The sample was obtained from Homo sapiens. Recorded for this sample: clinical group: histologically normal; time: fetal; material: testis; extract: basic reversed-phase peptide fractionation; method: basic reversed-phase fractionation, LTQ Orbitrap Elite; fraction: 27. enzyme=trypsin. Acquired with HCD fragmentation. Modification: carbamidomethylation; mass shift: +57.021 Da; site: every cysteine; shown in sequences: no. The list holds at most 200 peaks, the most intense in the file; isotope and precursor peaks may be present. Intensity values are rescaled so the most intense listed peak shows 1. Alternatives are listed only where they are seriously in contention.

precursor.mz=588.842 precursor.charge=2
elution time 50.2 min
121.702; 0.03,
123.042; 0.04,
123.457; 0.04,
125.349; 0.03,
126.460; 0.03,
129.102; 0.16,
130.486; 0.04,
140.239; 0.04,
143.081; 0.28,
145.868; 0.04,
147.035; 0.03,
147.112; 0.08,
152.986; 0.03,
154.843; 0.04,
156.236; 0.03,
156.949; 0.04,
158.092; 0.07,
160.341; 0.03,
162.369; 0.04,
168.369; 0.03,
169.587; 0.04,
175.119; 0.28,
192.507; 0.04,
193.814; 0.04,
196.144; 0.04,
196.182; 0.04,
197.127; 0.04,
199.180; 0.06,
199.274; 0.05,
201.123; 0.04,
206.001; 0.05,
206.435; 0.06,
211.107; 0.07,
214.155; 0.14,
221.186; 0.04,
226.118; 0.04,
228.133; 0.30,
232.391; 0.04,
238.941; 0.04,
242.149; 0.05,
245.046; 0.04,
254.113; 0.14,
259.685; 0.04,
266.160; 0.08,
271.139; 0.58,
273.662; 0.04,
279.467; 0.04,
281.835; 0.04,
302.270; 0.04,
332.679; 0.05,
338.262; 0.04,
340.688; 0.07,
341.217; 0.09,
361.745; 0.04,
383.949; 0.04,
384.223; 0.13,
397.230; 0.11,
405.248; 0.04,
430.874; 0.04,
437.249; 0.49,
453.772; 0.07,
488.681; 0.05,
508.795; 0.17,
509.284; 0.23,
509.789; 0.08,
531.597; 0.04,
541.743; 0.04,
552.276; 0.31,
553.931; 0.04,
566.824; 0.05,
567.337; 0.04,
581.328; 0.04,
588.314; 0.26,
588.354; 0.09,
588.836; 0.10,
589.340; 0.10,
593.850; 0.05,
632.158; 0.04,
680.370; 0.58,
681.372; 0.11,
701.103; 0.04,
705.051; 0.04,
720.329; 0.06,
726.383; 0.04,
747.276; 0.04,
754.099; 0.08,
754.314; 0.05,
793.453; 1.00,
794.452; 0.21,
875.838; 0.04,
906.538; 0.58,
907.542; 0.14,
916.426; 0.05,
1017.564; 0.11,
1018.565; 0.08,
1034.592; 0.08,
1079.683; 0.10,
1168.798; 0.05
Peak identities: y1 = 175.12; y3 = 437.25; y4 = 552.28; y5 = 680.37; y5(2+) = 340.69; y6 = 793.45; y6(2+) = 397.23; y7 = 906.54; y7(2+) = 453.77; y8 = 1034.59; b1 = 143.08; b2 = 271.14; b3 = 384.22; y1-NH3 = 158.09; y8-NH3 = 1017.56; y8-H2O(2+) = 508.80; y8-NH3(2+) = 509.28; b2-NH3 = 254.11; parent(2+) = 588.84; QI-CO internal = 214.16; QI internal = 242.15; y8-NH3(2+) isotope = 509.79; parent(2+) isotope = 589.34; y5 isotope = 681.37; y6 isotope = 794.45; y7 isotope = 907.54; y8-NH3 isotope = 1018.57
Shortlist:
  [Carbamyl]-VQILKDYVR, 99%
Mods: carbamylation on the N-terminus | Explained intensity: 62% | Backbone bonds with an ion: 7 of 8 | Protein: ATP-citrate synthase (ACLY, P53396) | Taxon: Homo sapiens | Stretches of unproven order: Y7-V8